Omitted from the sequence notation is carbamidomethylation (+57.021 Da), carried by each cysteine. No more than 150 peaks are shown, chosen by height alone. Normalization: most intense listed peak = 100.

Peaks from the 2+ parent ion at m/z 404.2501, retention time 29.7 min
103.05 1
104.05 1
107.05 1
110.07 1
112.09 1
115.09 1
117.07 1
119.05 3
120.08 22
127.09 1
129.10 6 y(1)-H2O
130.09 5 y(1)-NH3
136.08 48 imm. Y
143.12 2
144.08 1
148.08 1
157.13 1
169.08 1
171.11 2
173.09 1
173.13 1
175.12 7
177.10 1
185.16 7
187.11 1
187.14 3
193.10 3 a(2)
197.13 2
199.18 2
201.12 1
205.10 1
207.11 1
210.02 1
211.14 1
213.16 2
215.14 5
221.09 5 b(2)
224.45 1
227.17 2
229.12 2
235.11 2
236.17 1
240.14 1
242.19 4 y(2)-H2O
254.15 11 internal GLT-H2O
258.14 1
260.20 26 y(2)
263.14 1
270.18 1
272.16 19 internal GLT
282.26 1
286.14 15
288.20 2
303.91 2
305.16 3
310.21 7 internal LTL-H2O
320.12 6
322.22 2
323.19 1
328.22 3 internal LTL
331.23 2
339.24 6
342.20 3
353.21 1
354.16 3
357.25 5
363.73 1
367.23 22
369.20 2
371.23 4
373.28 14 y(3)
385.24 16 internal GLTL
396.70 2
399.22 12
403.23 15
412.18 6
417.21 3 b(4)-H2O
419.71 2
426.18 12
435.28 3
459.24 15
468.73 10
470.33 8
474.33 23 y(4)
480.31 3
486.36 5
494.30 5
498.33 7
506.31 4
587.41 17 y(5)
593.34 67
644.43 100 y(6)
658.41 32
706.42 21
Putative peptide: YGLTLLK
Confidence: 0.99
Alternatives: nothing close
Modifications: none
Theoretical neutral mass: 806.4902 Da
Precursor mass error: -5.6 ppm
Share of listed intensity explained: 44%
Bond coverage: 5 of 6
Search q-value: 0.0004
Protein match: 60S acidic ribosomal protein P0 (PPAR00522_LOCUS22097, A0A7S0YXH1)
Residues: 187-193
Neutral mass: 806.486 Da
Order taken from the database: L6-K7

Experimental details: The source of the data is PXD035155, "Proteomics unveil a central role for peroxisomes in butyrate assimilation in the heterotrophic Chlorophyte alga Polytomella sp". The origin of the sample is Polytomella sp. SAG 198.80. Sample details: strain: SAG 198.80; material: cells; medium: HBP medium with butyrate (1 gC/L); time: exponential growth phase. Enzymatic digestion was performed using trypsin. The mass spectrometer was Q Exactive HF.